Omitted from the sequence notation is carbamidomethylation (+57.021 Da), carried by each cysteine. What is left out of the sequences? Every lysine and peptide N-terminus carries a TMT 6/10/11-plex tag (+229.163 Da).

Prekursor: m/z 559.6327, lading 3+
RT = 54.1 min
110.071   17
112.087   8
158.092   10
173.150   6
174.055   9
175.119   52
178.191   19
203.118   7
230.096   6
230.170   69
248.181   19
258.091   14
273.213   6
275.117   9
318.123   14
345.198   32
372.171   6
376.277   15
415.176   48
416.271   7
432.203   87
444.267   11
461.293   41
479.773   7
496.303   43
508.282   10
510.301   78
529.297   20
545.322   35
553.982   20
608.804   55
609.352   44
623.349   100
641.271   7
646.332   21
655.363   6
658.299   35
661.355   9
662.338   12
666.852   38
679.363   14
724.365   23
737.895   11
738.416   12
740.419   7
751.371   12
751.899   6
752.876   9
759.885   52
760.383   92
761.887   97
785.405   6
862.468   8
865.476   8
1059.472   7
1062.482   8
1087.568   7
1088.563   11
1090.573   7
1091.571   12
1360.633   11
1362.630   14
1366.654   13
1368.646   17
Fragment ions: 175.119 y1 +R; 432.203 y3 +PC; 658.299 y5 +PE; 508.282 y6++ +K; 666.852 y8++ +VW[+31.9898]; 345.198 b1 +D; 444.267 b2 +V; 662.338 b3 +W[+31.9898]; 510.301 b4++ +K; 623.349 b6++ +PE; 158.092 y1-NH3; 318.123 y2-NH3; 415.176 y3-NH3; 641.271 y5-NH3; 608.804 y7-NH3++; 416.271 a2; 112.087 Imm-R-NH3; 230.170 tag ion
Candidate: DVW[+31.9898]KPEPCR
Chance of being right: 0.90
Modifications: dioxidation on W3; Formula: C68[13C]8H119N17[15N]2O21S; Calculated mass: 1675.8758 Da; Error: +0.3 ppm; Matched intensity: 44%

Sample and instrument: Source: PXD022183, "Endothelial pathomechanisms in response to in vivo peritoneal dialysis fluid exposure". Taxonomy: Homo sapiens. Digestion protease: trypsin. The peptide ions were fragmented by HCD; the mass spectrometer was Q Exactive.